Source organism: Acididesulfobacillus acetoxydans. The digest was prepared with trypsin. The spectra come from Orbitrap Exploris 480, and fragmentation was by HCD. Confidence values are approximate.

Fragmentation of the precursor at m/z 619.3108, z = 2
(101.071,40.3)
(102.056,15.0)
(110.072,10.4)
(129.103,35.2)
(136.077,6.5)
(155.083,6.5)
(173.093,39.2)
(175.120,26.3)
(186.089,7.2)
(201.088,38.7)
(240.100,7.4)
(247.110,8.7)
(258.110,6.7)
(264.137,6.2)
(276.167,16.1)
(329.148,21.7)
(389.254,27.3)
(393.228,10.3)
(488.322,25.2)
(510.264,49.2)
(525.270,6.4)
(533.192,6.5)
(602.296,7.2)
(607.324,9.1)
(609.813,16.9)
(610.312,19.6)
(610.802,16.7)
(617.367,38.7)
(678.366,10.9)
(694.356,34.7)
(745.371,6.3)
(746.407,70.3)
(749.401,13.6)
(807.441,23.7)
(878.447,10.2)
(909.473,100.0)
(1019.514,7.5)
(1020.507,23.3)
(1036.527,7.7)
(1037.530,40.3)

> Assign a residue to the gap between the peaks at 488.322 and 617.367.
Delta = 129.045; match: glutamate (E) (residue mass 129.043).

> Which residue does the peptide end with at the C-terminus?
Arginine (R).

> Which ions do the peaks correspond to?
101.071 is Q immonium; 102.056 is E immonium; 136.077 is Y immonium; 173.093 is a2; 175.120 is y1; 201.088 is b2; 240.100 is internal-EQ-H2O; 258.110 is internal-EQ; 276.167 is y2; 329.148 is b3; 389.254 is y3; 488.322 is y4; 510.264 is y8-H2O++; 610.802 is parent-NH3++; 617.367 is y5; 746.407 is y6; 909.473 is y7; 1019.514 is y8-H2O; 1020.507 is y8-NH3; 1037.530 is y8

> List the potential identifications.
AEQYEEVLTR (0.99)
Looks chimeric with: EGDKLSVDFAR (2+), giving 393.228 is y3; 607.324 is y5; 694.356 is y6; 807.441 is y7